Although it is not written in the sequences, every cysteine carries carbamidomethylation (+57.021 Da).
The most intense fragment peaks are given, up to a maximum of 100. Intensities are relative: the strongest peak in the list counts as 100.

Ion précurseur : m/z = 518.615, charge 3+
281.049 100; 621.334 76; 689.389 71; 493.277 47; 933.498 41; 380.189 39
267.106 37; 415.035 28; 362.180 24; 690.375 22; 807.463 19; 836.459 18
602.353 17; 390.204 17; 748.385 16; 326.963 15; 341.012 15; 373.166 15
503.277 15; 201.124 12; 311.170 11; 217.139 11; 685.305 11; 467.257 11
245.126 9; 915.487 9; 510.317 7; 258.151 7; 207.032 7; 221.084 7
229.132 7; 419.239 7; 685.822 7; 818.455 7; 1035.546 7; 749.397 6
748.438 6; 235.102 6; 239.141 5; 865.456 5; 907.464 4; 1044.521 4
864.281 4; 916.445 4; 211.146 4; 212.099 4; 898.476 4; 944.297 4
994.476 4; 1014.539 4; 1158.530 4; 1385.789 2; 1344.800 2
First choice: HELLQPFSVLNEK - near certain, 99%
Formula: C71H112N18O21
Calculated mass: 1552.8249 Da
Backbone bonds with an ion: 9 of 12
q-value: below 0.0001
Observed mass: 1552.823 Da
Residues the ladder does not order: H1-E2, N11-K13
Interpreted peaks:
621.33 → b5
689.39 → y6
493.28 → b4
933.50 → y8
380.19 → b3
267.11 → b2
362.18 → b3-18
836.46 → y7
602.35 → y5
390.20 → y3
373.17 → y3-17
503.28 → y4
311.17 → b5^2+
467.26 → y8^2+
245.13 → PF internal
915.49 → y8-18
818.46 → y7-18
865.46 → b7
1044.52 → y9-17

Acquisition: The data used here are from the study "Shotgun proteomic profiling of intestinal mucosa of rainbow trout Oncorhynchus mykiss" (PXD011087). The biological material was derived from Oncorhynchus mykiss. The sample: material: posterior intestinal mucosa; treatment: Yersinia ruckeri biotype 2 (A7959-11) bath exposure; time: 3 days post exposure; extract: FASP tryptic digest. Digested with trypsin. The peptides were measured on TripleTOF 5600.